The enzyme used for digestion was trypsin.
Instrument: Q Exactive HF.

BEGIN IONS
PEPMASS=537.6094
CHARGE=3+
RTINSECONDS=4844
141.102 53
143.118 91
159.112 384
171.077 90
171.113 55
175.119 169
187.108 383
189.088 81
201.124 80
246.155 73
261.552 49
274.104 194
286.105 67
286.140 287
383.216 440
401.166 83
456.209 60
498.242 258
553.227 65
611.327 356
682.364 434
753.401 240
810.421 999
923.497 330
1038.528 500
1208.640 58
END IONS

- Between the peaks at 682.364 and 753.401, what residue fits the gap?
  Spacing 71.037 -> alanine (A), residue mass 71.037.

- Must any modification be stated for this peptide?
  No modification to report.

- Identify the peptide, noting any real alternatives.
  VSTDGLDLGAALDHAR (0.99)

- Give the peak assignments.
  y8 810.421
y10 1038.528
y3 383.216
y6 682.364
a2 159.112
b2 187.108
y5 611.327
int. DGL 286.140
y4 498.242
y7 753.401
int. TDG 274.104
y1 175.119
int. GL-CO 143.118
int. ST-H2O 171.077
int. DGLD 401.166
int. ST 189.088
y2 246.155
y12 1208.640
int. GL 171.113

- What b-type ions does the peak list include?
  b2.